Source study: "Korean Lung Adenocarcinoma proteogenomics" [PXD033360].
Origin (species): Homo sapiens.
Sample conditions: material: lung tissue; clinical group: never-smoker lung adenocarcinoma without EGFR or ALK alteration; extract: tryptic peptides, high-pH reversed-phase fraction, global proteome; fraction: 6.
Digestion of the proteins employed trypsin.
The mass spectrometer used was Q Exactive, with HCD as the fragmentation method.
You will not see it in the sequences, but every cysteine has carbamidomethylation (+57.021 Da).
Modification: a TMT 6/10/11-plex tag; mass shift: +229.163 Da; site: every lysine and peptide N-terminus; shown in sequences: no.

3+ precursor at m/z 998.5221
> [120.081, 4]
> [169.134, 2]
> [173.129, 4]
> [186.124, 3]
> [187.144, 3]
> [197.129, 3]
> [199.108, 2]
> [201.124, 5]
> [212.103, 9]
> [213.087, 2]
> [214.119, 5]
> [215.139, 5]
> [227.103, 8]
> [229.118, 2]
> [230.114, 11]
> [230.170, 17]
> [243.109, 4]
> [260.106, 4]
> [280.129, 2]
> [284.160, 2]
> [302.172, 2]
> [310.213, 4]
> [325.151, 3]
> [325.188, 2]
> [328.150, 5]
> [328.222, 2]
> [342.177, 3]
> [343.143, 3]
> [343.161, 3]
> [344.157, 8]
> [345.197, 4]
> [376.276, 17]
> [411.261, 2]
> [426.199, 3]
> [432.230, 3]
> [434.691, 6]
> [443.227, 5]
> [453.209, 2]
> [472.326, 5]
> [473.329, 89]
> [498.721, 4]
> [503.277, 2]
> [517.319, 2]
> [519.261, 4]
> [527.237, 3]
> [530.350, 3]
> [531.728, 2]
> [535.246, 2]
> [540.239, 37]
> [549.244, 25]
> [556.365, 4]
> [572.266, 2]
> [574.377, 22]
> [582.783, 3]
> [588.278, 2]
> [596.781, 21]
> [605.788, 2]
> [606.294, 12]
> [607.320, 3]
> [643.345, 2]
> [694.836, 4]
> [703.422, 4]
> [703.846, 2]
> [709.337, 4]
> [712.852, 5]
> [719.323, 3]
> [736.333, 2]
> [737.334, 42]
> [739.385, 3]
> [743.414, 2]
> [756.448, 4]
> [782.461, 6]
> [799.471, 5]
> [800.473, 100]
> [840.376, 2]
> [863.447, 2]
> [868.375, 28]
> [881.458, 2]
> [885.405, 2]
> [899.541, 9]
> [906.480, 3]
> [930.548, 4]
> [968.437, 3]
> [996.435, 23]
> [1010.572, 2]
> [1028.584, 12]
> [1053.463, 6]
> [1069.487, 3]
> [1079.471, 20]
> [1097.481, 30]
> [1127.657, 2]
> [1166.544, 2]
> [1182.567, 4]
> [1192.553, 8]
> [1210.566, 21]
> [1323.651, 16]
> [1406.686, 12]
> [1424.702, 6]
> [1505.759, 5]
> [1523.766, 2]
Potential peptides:
1. DSSSMMQTLLTVTQNVEVPETPK: 99%
Calculated monoisotopic mass: 2992.5503 Da
Intensity explained: 77%
Bonds covered: 20 of 22
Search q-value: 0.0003
Taxon: Homo sapiens
Measured neutral mass: 2992.544 Da
Residues the ladder does not order: T13-N15
Annotation: 376.276: y1, 473.329: y2, 574.377: y3, 703.422: y4, 800.473: y5, 899.541: y6, 1028.584: y7, 1127.657: y8, 345.197: b1, 432.230: b2, 519.261: b3, 606.294: b4, 737.334: b5, 868.375: b6, 996.435: b7, 1097.481: b8, 1210.566: b9, 1323.651: b10, 1424.702: b11, 1523.766: b12, 556.365: y3-H2O, 782.461: y5-H2O, 1010.572: y7-H2O, 588.278: b4-H2O, 719.323: b5-H2O, 1079.471: b8-H2O, 1192.553: b9-H2O, 1406.686: b11-H2O, 1505.759: b12-H2O, 709.337: a5, 840.376: a6, 968.437: a7, 1069.487: a8, 1182.567: a9, 169.134: VP-CO internal, 173.129: TV-CO internal, 186.124: NV-CO internal, 187.144: TL-CO internal, 197.129: VP internal, 199.108: TP internal, 201.124: TV internal, 212.103: QT-H2O internal, 214.119: NV internal, 215.139: TL internal, 227.103: PE internal, 229.118: VE internal, 230.114: QT internal, 243.109: QN internal, 260.106: MQ internal, 284.160: TVT-H2O internal, 302.172: TVT internal, 310.213: TLL-H2O internal, 325.151: NVE-H2O internal, 328.150: PET internal, 328.222: TLL internal, 342.177: QNV internal, 343.161: NVE internal, 344.157: TQN internal, 443.227: VTQN internal, 230.170: tag ion